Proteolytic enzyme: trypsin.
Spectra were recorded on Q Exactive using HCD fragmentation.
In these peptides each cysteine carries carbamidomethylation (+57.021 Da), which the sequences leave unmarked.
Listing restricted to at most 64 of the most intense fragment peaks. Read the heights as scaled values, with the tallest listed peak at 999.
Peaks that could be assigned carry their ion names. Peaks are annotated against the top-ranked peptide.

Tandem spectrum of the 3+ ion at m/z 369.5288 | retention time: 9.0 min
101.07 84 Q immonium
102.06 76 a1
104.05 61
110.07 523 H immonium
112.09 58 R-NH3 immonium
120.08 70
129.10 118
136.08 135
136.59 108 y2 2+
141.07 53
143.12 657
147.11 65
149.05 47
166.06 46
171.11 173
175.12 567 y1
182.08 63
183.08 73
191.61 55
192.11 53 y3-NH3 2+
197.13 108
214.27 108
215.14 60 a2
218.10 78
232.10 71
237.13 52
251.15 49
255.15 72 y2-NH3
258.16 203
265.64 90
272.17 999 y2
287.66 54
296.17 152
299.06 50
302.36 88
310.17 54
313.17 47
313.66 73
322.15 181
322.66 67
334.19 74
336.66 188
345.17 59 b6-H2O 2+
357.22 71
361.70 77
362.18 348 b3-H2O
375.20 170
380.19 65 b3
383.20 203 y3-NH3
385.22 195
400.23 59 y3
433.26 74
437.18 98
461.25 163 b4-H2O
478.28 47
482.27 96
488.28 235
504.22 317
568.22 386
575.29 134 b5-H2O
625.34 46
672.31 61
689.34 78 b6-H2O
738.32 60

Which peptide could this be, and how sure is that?
  ELHVNNQPR, 95%

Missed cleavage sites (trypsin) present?
No site was missed.

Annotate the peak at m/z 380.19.
m/z: 380.19 | Ion: b3 | Description: the first 3 residues (ELH), charge 1+

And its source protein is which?
Peptidoglycan DD-metalloendopeptidase family protein (JBK99_07240, A0AAN5Q3F3), residues 418 to 426 (other genes whose proteins hold it: 5).

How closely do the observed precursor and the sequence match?
The computed m/z is 369.5282; the error is therefore +1.5 ppm.